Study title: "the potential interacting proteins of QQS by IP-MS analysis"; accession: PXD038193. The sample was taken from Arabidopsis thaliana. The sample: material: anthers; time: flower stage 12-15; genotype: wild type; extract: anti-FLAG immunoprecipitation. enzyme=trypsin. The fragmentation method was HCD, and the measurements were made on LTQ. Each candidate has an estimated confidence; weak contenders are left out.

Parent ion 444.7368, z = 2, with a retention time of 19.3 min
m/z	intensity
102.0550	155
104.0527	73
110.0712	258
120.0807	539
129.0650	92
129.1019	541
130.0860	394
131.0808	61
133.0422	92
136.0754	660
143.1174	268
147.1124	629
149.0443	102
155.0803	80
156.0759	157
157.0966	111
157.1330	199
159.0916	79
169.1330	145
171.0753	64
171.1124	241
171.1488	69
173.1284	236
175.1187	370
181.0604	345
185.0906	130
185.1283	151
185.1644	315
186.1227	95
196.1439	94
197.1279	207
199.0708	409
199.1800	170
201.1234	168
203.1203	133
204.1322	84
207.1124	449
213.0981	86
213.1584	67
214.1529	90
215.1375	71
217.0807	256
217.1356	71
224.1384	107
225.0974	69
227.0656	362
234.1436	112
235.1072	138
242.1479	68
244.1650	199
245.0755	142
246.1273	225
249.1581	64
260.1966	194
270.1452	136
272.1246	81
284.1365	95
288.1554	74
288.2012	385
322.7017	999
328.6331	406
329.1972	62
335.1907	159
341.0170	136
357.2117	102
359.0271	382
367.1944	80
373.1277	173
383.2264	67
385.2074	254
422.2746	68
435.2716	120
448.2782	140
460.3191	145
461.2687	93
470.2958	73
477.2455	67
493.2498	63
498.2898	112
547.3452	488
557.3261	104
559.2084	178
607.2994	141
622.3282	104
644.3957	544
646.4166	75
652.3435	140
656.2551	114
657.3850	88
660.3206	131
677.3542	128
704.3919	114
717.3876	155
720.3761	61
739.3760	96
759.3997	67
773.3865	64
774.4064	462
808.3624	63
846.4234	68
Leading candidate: EDPSSLIK, 98%
Share of listed intensity explained: 29% | Bond coverage: 4 of 7 | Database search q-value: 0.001 | Order taken from the database: E1-D2, S4-L6
Peak assignments: y1 147.1124, y2 260.1966, y5 547.3452, y6 644.3957, y6++ 322.7017, b2 245.0755, y1-H2O 129.1019, y1-NH3 130.0860, b2-H2O 227.0656, a1 102.0550, a2 217.0807, int. SSL-H2O 270.1452, int. PSS 272.1246, int. SSL 288.1554, int. PSSL 385.2074, int. PSSLI 498.2898